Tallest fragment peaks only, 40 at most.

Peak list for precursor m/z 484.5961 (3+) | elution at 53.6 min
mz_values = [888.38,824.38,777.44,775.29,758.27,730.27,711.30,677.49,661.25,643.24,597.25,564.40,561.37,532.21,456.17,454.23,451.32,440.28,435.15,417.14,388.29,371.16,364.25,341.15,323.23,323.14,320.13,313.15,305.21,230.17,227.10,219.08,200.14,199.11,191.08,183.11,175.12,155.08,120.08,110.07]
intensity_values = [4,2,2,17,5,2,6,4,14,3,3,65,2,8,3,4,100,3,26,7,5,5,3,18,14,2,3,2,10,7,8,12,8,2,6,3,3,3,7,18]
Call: M(ox)ATDPENIIK(tmtpro)
Reliability: secure, 99%
Elemental formula: C56[13C]7H107N13[15N]2O21S
Mass error: +0.2 ppm
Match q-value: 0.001
Observed mass: 1450.766 Da
Interpreted peaks: 155.08: b_2-CH4SO | 191.08: a_2 | 199.11: internal PE-CO | 219.08: b_2 | 227.10: internal PE | 305.21: cleaved tag | 320.13: b_3 | 323.14: internal PEN-H2O | 341.15: internal PEN | 371.16: b_4-CH4SO | 417.14: b_4-H2O | 435.15: b_4 | 451.32: y_1 | 454.23: internal PENI | 456.17: internal DPEN | 532.21: b_5 | 564.40: y_2 | 597.25: b_6-CH4SO | 643.24: b_6-H2O | 661.25: b_6 | 677.49: y_3 | 711.30: b_7-CH4SO | 758.27: b_7-NH3 | 775.29: b_7 | 824.38: b_8-CH4SO | 888.38: b_8

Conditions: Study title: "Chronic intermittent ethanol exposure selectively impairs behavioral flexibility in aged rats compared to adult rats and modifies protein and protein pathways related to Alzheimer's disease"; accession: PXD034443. The sample was taken from Rattus norvegicus. Conditions of this sample: material: hippocampus; time: young adult (8 weeks old at start); tmt mix: ethanol gavage and water gavage rats; fraction: 12. Digestion: trypsin. Recorded on Q Exactive HF.